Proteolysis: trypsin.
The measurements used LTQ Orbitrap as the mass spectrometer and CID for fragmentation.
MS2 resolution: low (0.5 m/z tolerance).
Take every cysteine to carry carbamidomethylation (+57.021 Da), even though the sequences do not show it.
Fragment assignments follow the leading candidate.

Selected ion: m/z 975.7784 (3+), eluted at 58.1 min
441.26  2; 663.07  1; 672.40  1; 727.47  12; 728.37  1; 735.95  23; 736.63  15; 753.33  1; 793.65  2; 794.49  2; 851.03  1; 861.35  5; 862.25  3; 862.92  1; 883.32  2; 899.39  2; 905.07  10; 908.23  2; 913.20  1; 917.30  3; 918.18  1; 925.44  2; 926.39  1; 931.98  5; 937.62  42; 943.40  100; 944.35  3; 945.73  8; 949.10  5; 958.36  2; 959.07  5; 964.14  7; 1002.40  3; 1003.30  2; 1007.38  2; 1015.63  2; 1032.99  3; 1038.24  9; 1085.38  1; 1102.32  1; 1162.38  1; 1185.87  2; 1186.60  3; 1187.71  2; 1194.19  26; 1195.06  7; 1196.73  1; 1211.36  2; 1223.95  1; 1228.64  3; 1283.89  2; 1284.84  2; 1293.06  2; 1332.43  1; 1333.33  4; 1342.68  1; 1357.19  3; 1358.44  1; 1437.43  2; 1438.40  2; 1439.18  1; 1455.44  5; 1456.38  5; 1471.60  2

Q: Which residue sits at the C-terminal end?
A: Arginine (R)

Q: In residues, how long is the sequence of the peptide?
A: Length: 25 residues.

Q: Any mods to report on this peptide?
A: Yes. To be listed: phosphorylation on S4.

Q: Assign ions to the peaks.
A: 735.95 y12++, 793.65 y13++, 905.07 y24-H3PO4+++ or b8-NH3, 937.62 y24+++, 943.40 precursor-H3PO4+++, 945.73 y16++, 1002.40 y17++, 1032.99 b18++, 1038.24 y18++, 1186.60 y10, 1187.71 y10 isotope, 1194.19 y21++, 1228.64 y22-H3PO4++, 1438.40 b13-NH3, 1455.44 b13, 1456.38 b13 isotope

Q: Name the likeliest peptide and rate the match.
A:
1. DKQS(ph)PSQANGCSDQRPIDILEMLSR	firm

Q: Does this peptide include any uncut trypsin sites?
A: The missed-cleavage count is 1, with no cut after K2.

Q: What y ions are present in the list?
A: y10, y12, y13, y16, y17, y18, y21 and y24.

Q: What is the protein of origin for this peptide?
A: mRNA-decapping enzyme 1A (Dcp1a, Q91YD3), residues 159 to 183.

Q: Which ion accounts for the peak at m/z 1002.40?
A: m/z 1002.40 is labelled y17++, which refers to the last 17 residues (NGCSDQRPIDILEMLSR), charge 2+.